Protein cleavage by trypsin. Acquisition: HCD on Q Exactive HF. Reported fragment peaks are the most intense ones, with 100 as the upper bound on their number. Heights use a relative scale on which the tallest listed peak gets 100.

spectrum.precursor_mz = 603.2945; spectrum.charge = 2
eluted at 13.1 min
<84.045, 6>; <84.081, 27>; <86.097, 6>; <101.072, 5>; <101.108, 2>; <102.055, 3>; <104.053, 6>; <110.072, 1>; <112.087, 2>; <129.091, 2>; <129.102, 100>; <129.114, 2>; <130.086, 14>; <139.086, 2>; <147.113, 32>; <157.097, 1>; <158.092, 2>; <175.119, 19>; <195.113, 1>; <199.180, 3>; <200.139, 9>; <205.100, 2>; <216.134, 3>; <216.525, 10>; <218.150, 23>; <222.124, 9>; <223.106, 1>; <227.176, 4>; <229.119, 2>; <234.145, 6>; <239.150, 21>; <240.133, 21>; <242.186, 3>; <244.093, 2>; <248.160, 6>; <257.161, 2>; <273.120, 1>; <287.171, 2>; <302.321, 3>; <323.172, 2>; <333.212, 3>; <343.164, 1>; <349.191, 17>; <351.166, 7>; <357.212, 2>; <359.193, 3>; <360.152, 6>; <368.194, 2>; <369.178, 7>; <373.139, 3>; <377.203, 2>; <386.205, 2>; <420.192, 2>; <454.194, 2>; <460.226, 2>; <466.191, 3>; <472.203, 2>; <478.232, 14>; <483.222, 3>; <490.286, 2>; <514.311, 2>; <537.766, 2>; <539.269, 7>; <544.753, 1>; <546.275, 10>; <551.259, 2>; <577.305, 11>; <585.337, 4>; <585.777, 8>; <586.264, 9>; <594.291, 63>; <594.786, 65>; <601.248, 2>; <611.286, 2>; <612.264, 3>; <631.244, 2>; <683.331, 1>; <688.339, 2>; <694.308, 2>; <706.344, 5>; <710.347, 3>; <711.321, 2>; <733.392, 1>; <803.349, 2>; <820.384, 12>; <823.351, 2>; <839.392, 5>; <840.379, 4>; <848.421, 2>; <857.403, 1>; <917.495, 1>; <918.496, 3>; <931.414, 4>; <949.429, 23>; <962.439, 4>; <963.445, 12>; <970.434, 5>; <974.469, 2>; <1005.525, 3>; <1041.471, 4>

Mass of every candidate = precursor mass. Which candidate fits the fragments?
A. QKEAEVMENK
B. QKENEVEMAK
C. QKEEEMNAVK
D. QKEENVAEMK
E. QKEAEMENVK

Candidate B. Matching the b and y ions to the spectrum gives 6 for A, 12 for B, 6 for C, 8 for D and 6 for E.

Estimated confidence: confident
Fragment annotation:
m/z 84.045: immonium E-18
m/z 84.081: immonium K-17
m/z 101.072: a1
m/z 101.108: immonium K
m/z 102.055: immonium E
m/z 104.053: immonium M
m/z 129.102: y1-18
m/z 130.086: y1-17
m/z 147.113: y1
m/z 200.139: y2-18
m/z 218.150: y2
m/z 229.119: internal-EV
m/z 239.150: b2-18
m/z 240.133: b2-17
m/z 244.093: internal-EN
m/z 257.161: b2
m/z 343.164: internal-NEV
m/z 349.191: y3
m/z 368.194: b3-18
m/z 369.178: b3-17
m/z 373.139: internal-ENE
m/z 386.205: b3
m/z 460.226: y4-18
m/z 472.203: internal-ENEV
m/z 478.232: y4
m/z 483.222: b4-17
m/z 539.269: y9^2
m/z 577.305: y5
m/z 594.291: prec-18^2
m/z 594.786: prec-17^2
m/z 611.286: b5-18
m/z 612.264: b5-17
m/z 688.339: y6-18
m/z 706.344: y6
m/z 710.347: b6-18
m/z 820.384: y7
m/z 839.392: b7-18
m/z 840.379: b7-17
m/z 857.403: b7
m/z 931.414: y8-18
m/z 949.429: y8
m/z 970.434: b8-18
m/z 1041.471: b9-18